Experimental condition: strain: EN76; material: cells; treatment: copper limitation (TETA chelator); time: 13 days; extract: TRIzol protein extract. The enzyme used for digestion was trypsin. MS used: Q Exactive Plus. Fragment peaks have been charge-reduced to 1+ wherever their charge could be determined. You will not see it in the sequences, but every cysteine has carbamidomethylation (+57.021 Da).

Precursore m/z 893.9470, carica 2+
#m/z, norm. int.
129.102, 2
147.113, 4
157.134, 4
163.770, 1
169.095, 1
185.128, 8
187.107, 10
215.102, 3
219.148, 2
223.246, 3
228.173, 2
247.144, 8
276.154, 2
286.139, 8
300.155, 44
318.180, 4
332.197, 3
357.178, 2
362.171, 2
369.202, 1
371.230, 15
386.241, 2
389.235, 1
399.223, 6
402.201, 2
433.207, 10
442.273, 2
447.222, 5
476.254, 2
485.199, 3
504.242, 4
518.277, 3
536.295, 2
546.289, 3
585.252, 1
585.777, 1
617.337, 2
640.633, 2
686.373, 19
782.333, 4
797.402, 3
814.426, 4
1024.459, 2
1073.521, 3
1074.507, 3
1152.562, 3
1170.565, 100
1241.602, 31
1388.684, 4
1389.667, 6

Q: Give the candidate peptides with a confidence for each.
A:
1. LADVFAPSGDQPEAIEK, almost certain

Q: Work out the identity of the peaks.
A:
- 1170.57: y11+
- 300.16: b3+
- 1241.60: y12+
- 686.37: y6+
- 371.23: y3-H2O+
- 433.21: int ADVF
- 187.11: int DV-CO
- 286.14: int ADV
- 185.13: b2+
- 247.14: int VF
- 399.22: b4+
- 1388.68: y13+
- 157.13: a2+
- 318.18: int VFA
- 147.11: y1+
- 814.43: y7+
- 546.29: b5+
- 215.10: int DV
- 1073.52: y10+
- 485.20: int PSGDQ
- 1152.56: y11-H2O+
- 797.40: y7-NH3+
- 276.15: y2+
- 617.34: b6+
- 129.10: y1-H2O+
- 219.15: int VF-CO
- 362.17: int DVF
- 442.27: y4-H2O+
- 585.78: y11++
- 169.10: int AP
- 389.24: y3+

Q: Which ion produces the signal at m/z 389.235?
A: That peak, m/z 389.235, is y3+: the last 3 residues (IEK), charge 1+.

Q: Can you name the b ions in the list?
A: b2, b3, b4, b5 and b6.